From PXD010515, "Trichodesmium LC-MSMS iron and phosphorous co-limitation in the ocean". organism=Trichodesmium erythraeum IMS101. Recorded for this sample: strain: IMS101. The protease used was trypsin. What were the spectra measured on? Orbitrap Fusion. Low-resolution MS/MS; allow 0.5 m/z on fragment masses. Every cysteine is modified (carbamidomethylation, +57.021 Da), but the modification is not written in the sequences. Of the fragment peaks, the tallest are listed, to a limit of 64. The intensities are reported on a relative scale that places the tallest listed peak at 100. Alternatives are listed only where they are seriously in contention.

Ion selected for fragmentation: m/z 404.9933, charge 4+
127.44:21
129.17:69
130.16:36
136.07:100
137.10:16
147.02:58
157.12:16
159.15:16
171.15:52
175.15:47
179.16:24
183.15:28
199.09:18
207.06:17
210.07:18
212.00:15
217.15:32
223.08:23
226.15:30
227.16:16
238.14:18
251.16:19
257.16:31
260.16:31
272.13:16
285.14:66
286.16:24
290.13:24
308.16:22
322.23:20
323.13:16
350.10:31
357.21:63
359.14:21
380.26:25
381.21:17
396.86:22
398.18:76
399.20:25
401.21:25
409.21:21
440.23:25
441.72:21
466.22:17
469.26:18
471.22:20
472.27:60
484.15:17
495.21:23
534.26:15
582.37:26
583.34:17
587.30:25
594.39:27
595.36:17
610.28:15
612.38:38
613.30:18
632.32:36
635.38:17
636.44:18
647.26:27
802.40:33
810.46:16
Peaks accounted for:
m/z 147.02: y1 +K
m/z 260.16: y2 +L
m/z 357.21: y3 +P
m/z 612.38: y6 +PGT
m/z 810.46: y8 +PT
m/z 610.28: y12++
m/z 398.18: b3 +IFH
m/z 582.37: b5 +LA
m/z 440.23: y4-H2O
m/z 399.20: b3 isotope
m/z 613.30: y6 isotope
Peptide: IFHLAPKPTPGTPLK 99%
Mods: none | Molecular formula: C78H125N19O18 | Precursor mass error: -0.6 ppm | Share of listed intensity explained: 22% | Bond coverage: 7 of 14 | Source protein: Metallophosphoesterase (Tery_0082, Q11A84) | Residues: 154-168 | Precursor neutral mass: 1615.944 Da | Order taken from the database: I1-H3, L4-A5, P6-K7, P8-T9, P10-T12